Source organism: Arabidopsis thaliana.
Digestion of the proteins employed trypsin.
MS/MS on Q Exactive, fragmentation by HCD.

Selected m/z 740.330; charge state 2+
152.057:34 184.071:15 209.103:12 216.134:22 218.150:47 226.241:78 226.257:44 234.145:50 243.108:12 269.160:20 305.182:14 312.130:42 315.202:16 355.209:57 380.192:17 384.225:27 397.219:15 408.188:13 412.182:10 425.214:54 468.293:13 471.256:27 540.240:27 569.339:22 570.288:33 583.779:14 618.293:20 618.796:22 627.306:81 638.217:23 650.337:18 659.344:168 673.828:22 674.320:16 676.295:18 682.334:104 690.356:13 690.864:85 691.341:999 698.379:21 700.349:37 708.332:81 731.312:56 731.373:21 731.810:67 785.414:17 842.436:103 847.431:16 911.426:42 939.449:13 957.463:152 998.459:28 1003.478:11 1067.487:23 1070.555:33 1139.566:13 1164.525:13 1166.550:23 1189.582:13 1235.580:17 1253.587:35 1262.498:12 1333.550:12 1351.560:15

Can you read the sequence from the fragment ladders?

For precursor m/z 740.330 and charge 2+: neutral mass 1478.645 Da.

We read the y series from the C-terminus, starting from water plus a proton (19.018):
y2 218.150: +199.132 = a gap that could be A + K
y3 355.209: +137.059 = H
y4 468.293: +113.084 = L/I
y5 569.339: +101.046 = T
y6 698.379: +129.040 = E
y7 785.414: +87.035 = S
y8 842.436: +57.022 = G
y9 957.463: +115.027 = D
y10 1070.555: +113.092 = L/I
Last y ion to whole peptide (MH+): 409.10 = an unassigned stretch

b ladder (N-terminus first), start = proton (1.007):
b? 243.108: +242.101 = a gap that could be N + Q
b? 638.217: +395.109 = an unassigned stretch
b? 1262.498: +624.281 = an unassigned stretch
b? 1333.550: +71.052 = A
Subtracting water and the last b ion from MH+: 128.09 = K

Given the precursor mass, the b ion at 243.108 and the y ion at 1070.555 break bonds that are 167.00 apart: S(+79.97)

Sequence with mass gaps: [242.101]S[+79.9663]LDGSETLHAK. Any L could be I.

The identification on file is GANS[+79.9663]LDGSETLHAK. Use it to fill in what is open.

242.101 = GAN (calculated 242.102)
Peptide mass: 1478.640 Da (calculated).

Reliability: almost certain
Annotated peaks: int(HA) at 209.103, y2 at 218.150, b3 at 243.108, b4-H3PO4 at 312.130, y3 at 355.209, b5-H3PO4 at 425.214, y4 at 468.293, b6-H3PO4 at 540.240, y5 at 569.339, y11-H3PO4++ at 570.288, y12-H3PO4++ at 627.306, b6 at 638.217, y12++ at 676.295, p-H3PO4++ at 691.341, y6 at 698.379, p-NH3++ at 731.810, y7 at 785.414, y8 at 842.436, y9-H2O at 939.449, y9 at 957.463, y10 at 1070.555, y11-H3PO4 at 1139.566, b12-H3PO4 at 1164.525, b12 at 1262.498, b13 at 1333.550